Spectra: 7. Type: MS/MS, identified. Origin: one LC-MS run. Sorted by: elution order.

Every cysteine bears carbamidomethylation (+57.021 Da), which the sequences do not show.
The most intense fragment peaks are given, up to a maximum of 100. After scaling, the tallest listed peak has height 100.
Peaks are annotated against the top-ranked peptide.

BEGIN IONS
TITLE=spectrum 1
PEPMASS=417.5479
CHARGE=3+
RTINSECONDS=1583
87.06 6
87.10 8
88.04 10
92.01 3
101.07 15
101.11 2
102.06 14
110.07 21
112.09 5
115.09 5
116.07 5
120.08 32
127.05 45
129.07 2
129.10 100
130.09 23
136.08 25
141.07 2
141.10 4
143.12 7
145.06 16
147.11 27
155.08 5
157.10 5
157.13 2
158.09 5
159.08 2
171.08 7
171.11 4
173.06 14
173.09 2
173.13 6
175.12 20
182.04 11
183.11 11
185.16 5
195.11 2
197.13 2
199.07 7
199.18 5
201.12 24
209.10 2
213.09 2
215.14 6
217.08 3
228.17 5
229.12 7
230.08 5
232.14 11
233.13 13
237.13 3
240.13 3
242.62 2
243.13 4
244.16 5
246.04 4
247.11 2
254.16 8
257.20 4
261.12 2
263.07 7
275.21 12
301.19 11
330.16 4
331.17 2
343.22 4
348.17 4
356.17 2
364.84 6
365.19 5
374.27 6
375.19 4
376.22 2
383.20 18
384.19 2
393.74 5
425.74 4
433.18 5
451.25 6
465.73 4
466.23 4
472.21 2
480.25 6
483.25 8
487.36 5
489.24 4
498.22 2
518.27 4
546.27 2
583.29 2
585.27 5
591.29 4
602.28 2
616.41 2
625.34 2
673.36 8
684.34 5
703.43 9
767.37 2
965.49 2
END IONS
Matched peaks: 147.11 [y1], 275.21 [y2], 374.27 [y3], 487.36 [y4], 616.41 [y5], 703.43 [y6], 425.74 [y7 2+], 965.49 [y8], 483.25 [y8 2+], 173.06 [b2], 129.10 [y1-H2O], 130.09 [y1-NH3], 257.20 [y2-H2O], 343.22 [y6-H2O 2+], 393.74 [y7-CH4SO 2+], 451.25 [y8-CH4SO 2+], 145.06 [a2], 88.04 [imm(D)], 101.11 [imm(K)], 102.06 [imm(E)]
Likeliest peptide: GDLDM[Oxidation]SEIVKK (confidence 0.99)
Precursor mass error: -0.4 ppm; Explained intensity: 34%; Protein match: ADF-H domain-containing protein (PANT1444_LOCUS8594, A0A7S0HIW0); Precursor neutral mass: 1249.622 Da; Order not fixed by the main ion series: G1-D2

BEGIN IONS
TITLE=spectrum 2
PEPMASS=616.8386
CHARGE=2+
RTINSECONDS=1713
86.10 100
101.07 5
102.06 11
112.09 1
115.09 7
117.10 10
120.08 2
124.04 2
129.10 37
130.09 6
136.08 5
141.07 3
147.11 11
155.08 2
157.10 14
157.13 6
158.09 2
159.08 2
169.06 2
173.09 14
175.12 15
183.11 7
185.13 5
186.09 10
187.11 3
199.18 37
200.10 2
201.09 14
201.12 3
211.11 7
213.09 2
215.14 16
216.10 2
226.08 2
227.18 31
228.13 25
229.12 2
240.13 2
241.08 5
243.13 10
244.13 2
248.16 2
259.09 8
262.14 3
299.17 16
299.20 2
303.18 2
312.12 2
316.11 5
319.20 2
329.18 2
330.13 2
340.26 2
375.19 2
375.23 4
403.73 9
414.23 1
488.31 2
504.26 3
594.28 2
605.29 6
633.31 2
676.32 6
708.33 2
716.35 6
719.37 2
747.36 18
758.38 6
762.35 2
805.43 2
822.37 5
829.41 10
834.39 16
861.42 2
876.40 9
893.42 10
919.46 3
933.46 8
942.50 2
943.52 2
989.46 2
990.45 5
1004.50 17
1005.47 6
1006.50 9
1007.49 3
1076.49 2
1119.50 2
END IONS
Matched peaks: 147.11 [y1], 248.16 [y2], 319.20 [y3], 594.28 [y6], 708.33 [y7], 822.37 [y8], 893.42 [y9], 1006.50 [y10], 227.18 [b2], 340.26 [b3], 129.10 [y1-H2O], 130.09 [y1-NH3], 758.38 [y8-CH4SO], 829.41 [y9-CH4SO], 942.50 [y10-CH4SO], 989.46 [y10-NH3], 199.18 [a2], 299.17 [internal IAN], 86.10 [imm(L/I)]
Likeliest peptide: ILIANNGM[Oxidation]AATK (confidence 0.99)
Precursor mass error: +2.6 ppm; Explained intensity: 43%; Precursor neutral mass: 1231.663 Da; Order not fixed by the main ion series: G7-A9

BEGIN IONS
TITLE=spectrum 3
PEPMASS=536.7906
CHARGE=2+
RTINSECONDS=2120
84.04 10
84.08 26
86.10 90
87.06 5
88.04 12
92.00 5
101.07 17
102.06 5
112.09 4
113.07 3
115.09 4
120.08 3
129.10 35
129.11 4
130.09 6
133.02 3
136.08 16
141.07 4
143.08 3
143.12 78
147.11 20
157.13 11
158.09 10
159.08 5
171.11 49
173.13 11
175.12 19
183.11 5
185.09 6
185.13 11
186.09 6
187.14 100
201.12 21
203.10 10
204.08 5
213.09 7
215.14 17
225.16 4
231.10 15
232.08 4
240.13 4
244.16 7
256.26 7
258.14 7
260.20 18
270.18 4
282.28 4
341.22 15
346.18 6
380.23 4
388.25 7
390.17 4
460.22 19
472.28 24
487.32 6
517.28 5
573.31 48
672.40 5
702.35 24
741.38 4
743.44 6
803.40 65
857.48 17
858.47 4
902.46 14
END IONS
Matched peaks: 175.12 [y1], 346.18 [y3], 460.22 [y4], 573.31 [y5], 702.35 [y6], 803.40 [y7], 902.46 [y8], 171.11 [b2], 270.18 [b3], 158.09 [y1-NH3], 143.12 [a2], 173.13 [internal VT-CO], 183.11 [internal VT-H2O], 201.12 [internal VT], 203.10 [internal TE-CO], 213.09 [internal TE-H2O], 231.10 [internal TE], 84.04 [imm(E-H2O)], 86.10 [imm(L/I)], 87.06 [imm(N)], 102.06 [imm(E)], 112.09 [imm(R-NH3)]
Likeliest peptide: GLVTEINNGR (confidence 0.99)
Precursor mass error: -0.6 ppm; Explained intensity: 52%; Protein match: Chloroplast light harvesting protein (PANT1444_LOCUS8751, A0A7S0EKQ4); Precursor neutral mass: 1071.567 Da; Order not fixed by the main ion series: G1-L2, N8-G9

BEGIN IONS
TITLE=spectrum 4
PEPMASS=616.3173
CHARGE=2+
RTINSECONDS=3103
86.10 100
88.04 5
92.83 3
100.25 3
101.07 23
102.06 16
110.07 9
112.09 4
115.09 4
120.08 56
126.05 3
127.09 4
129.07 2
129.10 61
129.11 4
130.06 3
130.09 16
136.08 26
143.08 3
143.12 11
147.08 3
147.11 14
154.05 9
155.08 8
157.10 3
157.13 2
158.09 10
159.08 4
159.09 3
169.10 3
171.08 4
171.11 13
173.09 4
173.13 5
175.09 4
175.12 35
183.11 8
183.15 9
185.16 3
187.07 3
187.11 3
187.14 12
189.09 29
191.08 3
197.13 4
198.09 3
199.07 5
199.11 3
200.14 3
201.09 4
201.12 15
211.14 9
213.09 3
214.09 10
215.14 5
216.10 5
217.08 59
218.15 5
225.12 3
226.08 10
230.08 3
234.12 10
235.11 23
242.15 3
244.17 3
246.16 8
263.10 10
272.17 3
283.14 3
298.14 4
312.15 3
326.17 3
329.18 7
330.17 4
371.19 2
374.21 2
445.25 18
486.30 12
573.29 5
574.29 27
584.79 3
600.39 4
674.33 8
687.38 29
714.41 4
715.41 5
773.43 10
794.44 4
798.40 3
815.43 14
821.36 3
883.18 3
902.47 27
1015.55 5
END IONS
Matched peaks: 175.12 [y1], 272.17 [y2], 486.30 [y4], 773.43 [y6], 902.47 [y7], 1015.55 [y8], 217.08 [b2], 330.17 [b3], 158.09 [y1-NH3], 199.07 [b2-H2O], 312.15 [b3-H2O], 102.06 [a1], 189.09 [a2], 86.10 [imm(L/I)], 112.09 [imm(R-NH3)], 159.09 [imm(W)]
Likeliest peptide: ESLEWTTLPR (confidence 0.98)
Precursor mass error: -3.6 ppm; Explained intensity: 34%; Protein match: Uncharacterized protein (PANT1444_LOCUS14642, A0A7S0EZP6); Precursor neutral mass: 1230.620 Da; Order not fixed by the main ion series: E1-S2, W5-T6, T7-L8

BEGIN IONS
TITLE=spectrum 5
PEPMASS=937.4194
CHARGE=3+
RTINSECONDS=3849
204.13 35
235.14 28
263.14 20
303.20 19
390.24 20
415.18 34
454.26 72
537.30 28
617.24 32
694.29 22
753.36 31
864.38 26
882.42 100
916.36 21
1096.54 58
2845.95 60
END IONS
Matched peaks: 204.13 [y2], 303.20 [y3], 390.24 [y4], 537.30 [y5], 753.36 [y7], 882.42 [y8], 1096.54 [y10], 263.14 [b2], 694.29 [b6], 864.38 [b8-H2O], 235.14 [a2], 415.18 [internal PTTD], 617.24 [internal PTTDSD]
Likeliest peptide: VYSQTDSTPTTDSDSETIETDFSVGK (confidence 0.90)
Precursor mass error: +2.2 ppm; Explained intensity: 75%; Protein match: Chaperone protein DnaK (dnaK, G9FI63); Precursor neutral mass: 2809.236 Da; Order not fixed by the main ion series: V1-Y2, S3-D6, S7-E16, T17-I18, T20-D21, G25-K26

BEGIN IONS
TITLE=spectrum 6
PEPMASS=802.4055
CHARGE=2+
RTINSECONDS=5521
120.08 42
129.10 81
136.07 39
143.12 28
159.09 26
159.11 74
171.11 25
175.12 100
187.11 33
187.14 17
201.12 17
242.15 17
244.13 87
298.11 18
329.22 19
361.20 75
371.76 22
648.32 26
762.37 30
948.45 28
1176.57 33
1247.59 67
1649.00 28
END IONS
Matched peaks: 175.12 [y1], 648.32 [y6], 762.37 [y7], 948.45 [y8], 1176.57 [y10], 1247.59 [y11], 187.11 [b2], 244.13 [b3], 159.11 [a2], 143.12 [internal GL-CO], 171.11 [internal GL], 201.12 [internal VT], 242.15 [internal GLA], 159.09 [imm(W)]
Likeliest peptide: SVGLADLWNGVTTDR (confidence 0.99)
Precursor mass error: -2.3 ppm; Explained intensity: 63%; Precursor neutral mass: 1602.796 Da; Order not fixed by the main ion series: S1-V2, D6-L7, G10-D14

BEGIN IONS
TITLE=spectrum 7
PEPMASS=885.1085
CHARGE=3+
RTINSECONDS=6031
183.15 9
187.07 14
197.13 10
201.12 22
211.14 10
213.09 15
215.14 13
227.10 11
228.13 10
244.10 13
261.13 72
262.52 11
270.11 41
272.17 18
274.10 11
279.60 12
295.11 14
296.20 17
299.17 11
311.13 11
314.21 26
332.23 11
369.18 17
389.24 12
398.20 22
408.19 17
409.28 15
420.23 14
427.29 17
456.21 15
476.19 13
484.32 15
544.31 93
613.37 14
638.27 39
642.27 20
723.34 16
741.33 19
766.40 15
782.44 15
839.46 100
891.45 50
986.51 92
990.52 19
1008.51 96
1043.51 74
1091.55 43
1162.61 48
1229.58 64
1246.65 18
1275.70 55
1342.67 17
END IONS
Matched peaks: 332.23 [y3], 544.31 [y5], 891.45 [y8], 990.52 [y9], 1091.55 [y10], 1162.61 [y11], 1275.70 [y12], 1008.51 [y20 2+], 261.13 [b2], 408.19 [b3], 638.27 [b5], 197.13 [b2-CH4SO], 270.11 [internal PGD], 274.10 [internal SGE], 398.20 [internal PDGK], 456.21 [internal PGDVS]
Likeliest peptide: LM[Oxidation]FETPGDVSGEVLATVTM[Oxidation]VPDGKK (confidence 0.90)
Precursor mass error: +0.4 ppm; Explained intensity: 44%; Precursor neutral mass: 2652.304 Da; Order not fixed by the main ion series: L1-M2, E4-T5, P6-V13, T18-V20, P21-D22, G23-K25

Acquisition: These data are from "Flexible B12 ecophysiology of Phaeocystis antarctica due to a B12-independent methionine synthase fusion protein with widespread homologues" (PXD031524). The sample is from Phaeocystis antarctica. Proteolytic enzyme: trypsin. Instrument: Q Exactive.